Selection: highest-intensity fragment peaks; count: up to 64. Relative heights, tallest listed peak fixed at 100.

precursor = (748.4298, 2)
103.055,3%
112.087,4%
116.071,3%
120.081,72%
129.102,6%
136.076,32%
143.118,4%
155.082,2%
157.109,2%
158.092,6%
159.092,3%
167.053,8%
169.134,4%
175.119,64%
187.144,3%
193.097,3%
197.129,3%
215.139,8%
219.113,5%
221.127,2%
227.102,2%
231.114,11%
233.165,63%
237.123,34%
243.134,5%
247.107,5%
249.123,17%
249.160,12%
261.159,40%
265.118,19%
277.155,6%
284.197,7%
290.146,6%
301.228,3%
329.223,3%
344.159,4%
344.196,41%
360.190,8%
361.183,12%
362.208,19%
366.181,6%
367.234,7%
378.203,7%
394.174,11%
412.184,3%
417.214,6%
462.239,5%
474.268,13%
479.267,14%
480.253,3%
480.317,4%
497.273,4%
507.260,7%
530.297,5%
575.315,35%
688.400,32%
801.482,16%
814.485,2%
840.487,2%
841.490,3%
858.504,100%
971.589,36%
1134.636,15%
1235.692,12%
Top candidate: LFTYIGLLTLADR
Estimated confidence: confident
Also possible: none found
PTMs: none
Formula: C71H114N16O19
Monoisotopic mass: 1494.8446 Da
Precursor error: +0.3 ppm
Intensity explained: 86%
Species: Priestia megaterium
Neutral mass: 1494.845 Da
Order not shown by the fragments: L1-F2
Explained peaks: y8 (858.504); imm F (120.081); y1 (175.119); a2 (233.165); b3-H2O (344.196); b2 (261.159); y9 (971.589); y5 (575.315); TY-CO internal (237.123); imm Y (136.076); y6 (688.400); TY internal (265.118); b3 (362.208); FT internal (249.123); y7 (801.482); y4 (474.268); y3 (361.183); y11 (1235.692); YI-CO internal (249.160); FT-H2O internal (231.114); FTY-H2O internal (394.174); LT internal (215.139); TYI-H2O internal (360.190); TYI internal (378.203); IGL internal (284.197); b4-H2O (507.260); y1-NH3 (158.092); YI internal (277.155); y2 (290.146); TY-H2O internal (247.107); imm R-NH3 (112.087); y3-NH3 (344.159); LT-CO internal (187.144); LT-H2O internal (197.129); FTY internal (412.184); y8-H2O (840.487); FT-CO internal (221.127); y1-H2O (157.109)

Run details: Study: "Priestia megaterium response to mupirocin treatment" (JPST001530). The sample under study is from Priestia megaterium NBRC 15308 = ATCC 14581. Protein digestion was performed with trypsin. Acquisition was done on Q Exactive.